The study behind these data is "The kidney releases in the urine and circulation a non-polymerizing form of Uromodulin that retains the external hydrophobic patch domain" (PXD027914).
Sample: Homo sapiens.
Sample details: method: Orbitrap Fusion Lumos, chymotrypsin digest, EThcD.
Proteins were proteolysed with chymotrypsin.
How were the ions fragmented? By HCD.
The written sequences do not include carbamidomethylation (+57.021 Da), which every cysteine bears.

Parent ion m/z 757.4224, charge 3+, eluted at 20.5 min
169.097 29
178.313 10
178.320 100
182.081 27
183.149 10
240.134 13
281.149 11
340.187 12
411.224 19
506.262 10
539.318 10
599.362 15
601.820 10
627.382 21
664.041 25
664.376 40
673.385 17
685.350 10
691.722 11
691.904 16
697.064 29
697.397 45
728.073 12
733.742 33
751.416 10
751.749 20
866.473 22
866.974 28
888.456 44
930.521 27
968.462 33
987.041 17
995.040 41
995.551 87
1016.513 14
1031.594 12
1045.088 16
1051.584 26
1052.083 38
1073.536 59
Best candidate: APIEKTISKTKGQPREPQVY
Conf.: 99%
Other possibilities: none in contention
Mods: none
Chemical formula: C101H168N28O31
Monoisotopic mass: 2269.2430 Da
Error: +1.0 ppm
Share of listed intensity explained: 61%
Backbone bonds with an ion: 11 of 19
Precursor neutral mass: 2269.245 Da
Order taken from the database: T6-K11, P14-E16, P17-Q18
Identified fragments:
m/z 995.55: b18++
m/z 1073.54: y9+
m/z 888.46: y7+
m/z 995.04: y17++
m/z 1052.08: y18++ M+1
m/z 733.74: y19+++
m/z 169.10: b2+
m/z 866.97: y15++ M+1
m/z 182.08: y1+
m/z 930.52: y16++
m/z 1051.58: y18++
m/z 866.47: y15++
m/z 751.75: precursor-NH3+++
m/z 411.22: b4+
m/z 987.04: b18-NH3++
m/z 691.90: b13++
m/z 1045.09: b19++
m/z 599.36: b11++
m/z 1016.51: y8+
m/z 340.19: int. PIE
m/z 281.15: y2+
m/z 539.32: b5+
m/z 751.42: precursor-H2O+++
m/z 506.26: y4+